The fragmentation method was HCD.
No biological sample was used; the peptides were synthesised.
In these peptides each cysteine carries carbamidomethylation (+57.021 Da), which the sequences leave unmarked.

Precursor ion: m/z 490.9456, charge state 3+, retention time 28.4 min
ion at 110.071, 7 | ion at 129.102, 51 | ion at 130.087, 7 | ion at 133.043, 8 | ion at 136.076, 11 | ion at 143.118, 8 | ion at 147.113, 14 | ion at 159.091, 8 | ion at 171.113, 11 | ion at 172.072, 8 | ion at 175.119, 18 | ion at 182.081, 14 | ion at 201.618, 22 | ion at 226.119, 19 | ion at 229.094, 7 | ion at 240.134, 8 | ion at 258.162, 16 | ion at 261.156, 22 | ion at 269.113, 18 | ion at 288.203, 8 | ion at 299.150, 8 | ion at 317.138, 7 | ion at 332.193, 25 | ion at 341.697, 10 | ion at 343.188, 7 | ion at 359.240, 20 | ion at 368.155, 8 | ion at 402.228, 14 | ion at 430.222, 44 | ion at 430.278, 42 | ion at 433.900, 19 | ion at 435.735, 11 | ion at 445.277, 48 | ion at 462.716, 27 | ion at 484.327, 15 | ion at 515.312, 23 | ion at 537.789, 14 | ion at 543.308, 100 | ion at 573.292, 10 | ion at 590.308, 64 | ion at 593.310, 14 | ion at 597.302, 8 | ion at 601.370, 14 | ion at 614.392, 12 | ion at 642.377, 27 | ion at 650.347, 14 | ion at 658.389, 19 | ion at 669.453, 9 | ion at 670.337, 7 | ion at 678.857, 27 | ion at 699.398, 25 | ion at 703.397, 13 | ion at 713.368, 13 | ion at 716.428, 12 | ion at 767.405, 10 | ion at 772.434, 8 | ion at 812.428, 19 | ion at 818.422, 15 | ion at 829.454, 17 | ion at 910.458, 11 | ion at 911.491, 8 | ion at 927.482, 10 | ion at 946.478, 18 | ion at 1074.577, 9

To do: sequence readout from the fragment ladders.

For precursor m/z 490.9456 and charge 3+: neutral mass 1469.815 Da.

y ions: C-terminus first, starting mass water plus a proton (19.018):
y1 147.113: +128.095 = K
y2 261.156: +114.043 = N
y3 332.193: +71.037 = A
y4 445.277: +113.084 = L/I
y? 601.370: +156.093 = a gap, perhaps R, or G + V
y? 658.389: +57.019 = G
y? 772.434: +114.045 = N
y? 829.454: +57.020 = G
Subtract the last y ion from the whole peptide (MH+): 641.37 = a gap, not read here

b series, reading in from the N-terminus, initial value a proton (1.007):
b2 317.138: +316.131 = a gap, perhaps C(+57.02) + R
b3 430.222: +113.084 = L/I
b4 543.308: +113.086 = L/I
b5 642.377: +99.069 = V
b6 699.398: +57.021 = G
b? 927.482: +228.084 = a gap, perhaps M + P, or N + N

Joining the ladders at b 927.482 and y 601.370: 57.02 = G
Joining the ladders at b 927.482 and y 445.277: 99.07 = V

The steps fix <316.131>LLVGNGGVLANK, where a mass stands for residues that they leave open. L stands for leucine or isoleucine, which have the same mass.

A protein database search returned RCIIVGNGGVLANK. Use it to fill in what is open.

316.131 = RC[Carbamidomethyl] (calculated 316.132)
Calculated mass 1469.814 Da; observed 1469.815 Da.

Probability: 99%
Peak labels: 129.10 [y1-H2O], 130.09 [y1-NH3], 133.04 [imm C(cam)], 147.11 [y1], 229.09 [internal GNG], 261.16 [y2], 317.14 [b2], 332.19 [y3], 402.23 [a3], 430.22 [b3], 435.74 [b8++], 445.28 [y4], 515.31 [a4], 543.31 [b4], 601.37 [y6], 642.38 [b5], 658.39 [y7], 699.40 [b6], 772.43 [y8], 812.43 [y9-NH3], 829.45 [y9], 910.46 [b9-NH3], 911.49 [y10-NH3], 927.48 [b9]